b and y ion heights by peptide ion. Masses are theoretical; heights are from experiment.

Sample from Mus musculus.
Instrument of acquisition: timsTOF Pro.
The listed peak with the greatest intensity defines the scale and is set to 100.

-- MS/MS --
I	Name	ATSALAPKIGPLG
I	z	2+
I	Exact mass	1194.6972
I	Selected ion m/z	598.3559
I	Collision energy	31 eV
# m/z	Intensity	Ion
343.20	18	y4
444.25	23	b5
456.28	11	y5
515.28	7	b6
584.38	35	y6
681.43	100	y7
752.47	54	y8
853.51	16	b9
865.55	19	y9
910.54	6	b10
936.59	13	y10
1023.62	24	y11

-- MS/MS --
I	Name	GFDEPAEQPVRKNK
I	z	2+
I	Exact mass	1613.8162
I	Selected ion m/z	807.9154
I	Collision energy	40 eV
# m/z	Intensity	Ion
320.12	79	b3
389.25	44	y3
449.17	69	b4
545.35	100	y4
546.22	73	b5
617.26	51	b6
644.42	58	y5
741.47	49	y6
746.30	36	b7
869.53	68	y7
874.36	85	b8
998.57	96	y8
1069.61	78	y9

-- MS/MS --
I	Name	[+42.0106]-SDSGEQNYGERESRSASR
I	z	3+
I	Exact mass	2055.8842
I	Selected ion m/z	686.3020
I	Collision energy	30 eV
# m/z	Intensity	Ion
332.18	100	y6(2+)
389.13	30	b4
396.70	66	y7(2+)
420.22	55	y4
474.75	62	y8(2+)
518.17	75	b5
567.78	66	y10(2+)
649.32	47	y11(2+)
706.34	57	y12(2+)
760.27	24	b7
770.37	78	y13(2+)
792.40	53	y7
819.34	86	b14(2+)
834.89	53	y14(2+)
862.86	60	b15(2+)
863.40	21	y15(2+)
906.91	36	y16(2+)
923.34	24	b8
941.89	62	b17(2+)
964.43	67	y17(2+)

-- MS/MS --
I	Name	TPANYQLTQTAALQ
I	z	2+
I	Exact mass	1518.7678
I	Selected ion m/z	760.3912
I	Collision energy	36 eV
# m/z	Intensity	Ion
331.20	77	y3
384.19	63	b4
402.23	44	y4
503.28	39	y5
547.25	100	b5
631.34	25	y6
675.31	39	b6
732.39	35	y7
788.39	38	b7
845.47	31	y8
889.44	57	b8
1017.50	39	b9

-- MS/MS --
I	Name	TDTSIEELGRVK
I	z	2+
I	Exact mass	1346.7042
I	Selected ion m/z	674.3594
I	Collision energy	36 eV
# m/z	Intensity	Ion
318.13	36	b3
402.28	62	y3
405.16	87	b4
459.30	49	y4
518.25	34	b5
572.39	49	y5
647.29	17	b6
701.43	87	y6
776.33	68	b7
830.47	100	y7
889.41	42	b8
943.56	76	y8
946.44	20	b9
1030.59	64	y9
1102.54	46	b10

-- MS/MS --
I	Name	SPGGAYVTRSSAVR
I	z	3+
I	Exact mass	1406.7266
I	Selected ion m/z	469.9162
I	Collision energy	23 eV
# m/z	Intensity	Ion
432.26	23	y4
438.26	40	y8(2+)
519.29	53	y5
519.79	53	y9(2+)
555.31	43	y10(2+)
567.78	46	b12(2+)
583.82	47	y11(2+)
612.33	100	y12(2+)
632.30	32	b7
660.85	25	y13(2+)

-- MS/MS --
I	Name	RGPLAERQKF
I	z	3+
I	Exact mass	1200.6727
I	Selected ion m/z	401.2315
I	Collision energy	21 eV
# m/z	Intensity	Ion
424.27	66	b4
454.76	61	b8(2+)
518.80	100	b9(2+)
578.34	54	y4
624.35	22	b6
707.38	14	y5
778.42	71	y6

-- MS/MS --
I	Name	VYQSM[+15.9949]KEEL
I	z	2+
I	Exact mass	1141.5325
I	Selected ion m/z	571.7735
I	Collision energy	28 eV
# m/z	Intensity	Ion
390.19	26	y3
391.20	64	b3
518.28	57	y4
625.27	31	b5
665.32	26	y5
752.35	100	y6
753.36	30	b6
880.41	59	y7
882.40	28	b7
1011.45	37	b8
1043.47	28	y8

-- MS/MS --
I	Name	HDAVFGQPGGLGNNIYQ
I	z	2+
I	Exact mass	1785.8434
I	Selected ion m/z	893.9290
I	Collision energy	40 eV
# m/z	Intensity	Ion
310.14	71	y2
324.13	36	b3
423.20	36	b4
537.27	24	y4
570.27	79	b5
627.29	18	b6
651.31	6	y5
708.33	23	y6
755.35	100	b7
821.42	33	y7
852.40	12	b8
878.44	22	y8
909.42	23	b9
935.46	21	y9
966.44	6	b10
1032.51	41	y10
1079.53	41	b11

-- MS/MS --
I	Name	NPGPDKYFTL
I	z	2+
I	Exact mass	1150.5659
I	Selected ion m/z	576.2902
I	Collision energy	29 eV
# m/z	Intensity	Ion
366.18	7	b4
380.22	20	y3
481.20	12	b5
543.28	20	y4
609.30	21	b6
671.38	19	y5
772.36	35	b7
786.40	25	y6
883.46	100	y7
919.43	82	b8
940.48	84	y8
1020.48	20	b9
1037.53	15	y9

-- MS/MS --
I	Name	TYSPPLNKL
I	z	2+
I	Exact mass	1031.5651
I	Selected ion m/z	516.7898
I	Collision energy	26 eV
# m/z	Intensity	Ion
352.15	27	b3
374.24	13	y3
449.20	9	b4
487.32	10	y4
546.26	7	b5
584.38	57	y5
659.34	6	b6
681.43	94	y6
768.46	100	y7
773.38	4	b7
901.48	5	b8
931.52	9	y8

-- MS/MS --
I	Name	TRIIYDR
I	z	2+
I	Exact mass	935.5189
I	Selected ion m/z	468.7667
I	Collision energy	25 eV
# m/z	Intensity	Ion
371.24	58	b3
453.21	35	y3
484.32	86	b4
566.29	53	y4
647.39	40	b5
679.38	100	y5
762.41	80	b6

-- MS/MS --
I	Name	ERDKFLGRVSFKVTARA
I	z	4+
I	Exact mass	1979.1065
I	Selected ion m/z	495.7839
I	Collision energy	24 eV
# m/z	Intensity	Ion
396.74	92	y7(2+)
418.24	51	y4
517.31	83	y5
529.27	86	b4
594.83	58	b10(2+)
645.40	100	y6
668.36	31	b11(2+)
676.34	40	b5
726.43	75	y13(2+)
732.41	62	b12(2+)
978.57	11	y9